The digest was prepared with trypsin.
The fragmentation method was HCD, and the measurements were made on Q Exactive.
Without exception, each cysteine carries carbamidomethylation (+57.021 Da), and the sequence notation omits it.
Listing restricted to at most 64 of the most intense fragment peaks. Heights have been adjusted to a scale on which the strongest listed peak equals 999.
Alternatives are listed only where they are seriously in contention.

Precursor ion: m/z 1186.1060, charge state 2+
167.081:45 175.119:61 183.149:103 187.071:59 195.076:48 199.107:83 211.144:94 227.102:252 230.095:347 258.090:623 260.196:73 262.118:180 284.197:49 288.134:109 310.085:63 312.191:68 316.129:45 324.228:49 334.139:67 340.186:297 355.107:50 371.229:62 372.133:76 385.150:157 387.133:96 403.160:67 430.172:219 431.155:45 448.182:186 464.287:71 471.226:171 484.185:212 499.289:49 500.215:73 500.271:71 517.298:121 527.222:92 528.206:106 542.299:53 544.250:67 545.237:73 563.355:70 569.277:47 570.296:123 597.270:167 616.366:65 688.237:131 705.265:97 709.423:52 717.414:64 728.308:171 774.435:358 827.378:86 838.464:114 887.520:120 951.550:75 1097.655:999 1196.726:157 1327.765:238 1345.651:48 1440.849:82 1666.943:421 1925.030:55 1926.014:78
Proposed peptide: EGFNPCPEIMVPLIGTVQELK
Probability correct: 0.99
Alternatives: none
Molecular formula: C106H171N25O32S2
Precursor error: +0.5 ppm
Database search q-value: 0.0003
Residues whose order the peaks leave open: E1-G2, P7-E8, P12-L13, Q18-E19, L20-K21
Peaks accounted for:
183.15: PL-CO internal
187.07: b2
199.11: PE-CO internal
211.14: PL internal
227.10: PE internal
230.10: PC-CO internal
258.09: PC internal
260.20: y2
262.12: FN internal
284.20: LIG internal
316.13: b3-H2O
324.23: PLI internal
334.14: b3
340.19: PEI internal
371.23: y3-H2O
372.13: NPC internal
387.13: CPE internal
430.17: b4-H2O
431.16: b4-NH3
448.18: b4
471.23: PEIM internal
484.19: PCPE internal
499.29: y4-H2O
500.22: CPEI internal
500.27: y4-NH3
517.30: y4
527.22: b5-H2O
528.21: b5-NH3
545.24: b5
570.30: PEIMV internal
597.27: PCPEI internal
616.37: y5
688.24: b6-NH3
705.27: b6
717.41: y6
728.31: PCPEIM internal
774.44: y7
887.52: y8
1097.66: y10
1196.73: y11
1327.77: y12
1440.85: y13
1666.94: y15